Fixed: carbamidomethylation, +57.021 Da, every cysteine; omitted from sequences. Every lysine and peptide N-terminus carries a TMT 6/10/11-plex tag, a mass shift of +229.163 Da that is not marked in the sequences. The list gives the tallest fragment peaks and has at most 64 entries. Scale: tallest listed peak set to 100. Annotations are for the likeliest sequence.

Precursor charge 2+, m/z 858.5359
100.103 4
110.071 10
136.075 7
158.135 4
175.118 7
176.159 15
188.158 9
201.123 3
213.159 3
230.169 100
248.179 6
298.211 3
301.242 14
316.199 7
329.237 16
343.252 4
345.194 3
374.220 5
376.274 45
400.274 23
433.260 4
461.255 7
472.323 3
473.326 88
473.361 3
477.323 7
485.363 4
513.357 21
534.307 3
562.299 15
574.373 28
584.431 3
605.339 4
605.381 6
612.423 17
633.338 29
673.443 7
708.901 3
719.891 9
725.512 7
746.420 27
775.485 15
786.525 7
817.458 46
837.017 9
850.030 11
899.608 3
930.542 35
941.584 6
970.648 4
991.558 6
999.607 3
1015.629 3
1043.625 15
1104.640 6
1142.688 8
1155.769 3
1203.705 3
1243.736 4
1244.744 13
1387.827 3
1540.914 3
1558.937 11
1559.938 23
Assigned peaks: 376.27 = y1; 473.33 = y2; 574.37 = y3; 673.44 = y4; 786.53 = y5; 899.61 = y6; 970.65 = y7; 374.22 = b2; 461.26 = b3; 562.30 = b4; 633.34 = b5; 746.42 = b6; 817.46 = b7; 930.54 = b8; 1043.63 = b9; 1142.69 = b10; 1243.74 = b11; 433.26 = a3; 534.31 = a4; 605.34 = a5; 1015.63 = a9; 201.12 = int. VT; 213.16 = int. LV; 298.21 = int. IAL; 230.17 = intact tag
Rank 1: SGSTAIALLVTPK
Est. probability: 99%
Precursor error: -1.5 ppm | Matched intensity: 60% | Cleavages seen: 11 of 12 | Protein match: PPM-type phosphatase domain-containing protein (NEMVEDRAFT_v1g213347, A7SJS2) | Residues: 129-141 | Species: Nematostella vectensis

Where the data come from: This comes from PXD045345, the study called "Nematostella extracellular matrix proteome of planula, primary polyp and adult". The analysed material came from Nematostella vectensis. Sample conditions: material: decellularized mesoglea (extracellular matrix). Peptides were generated by digestion with trypsin. Data acquired on Q Exactive.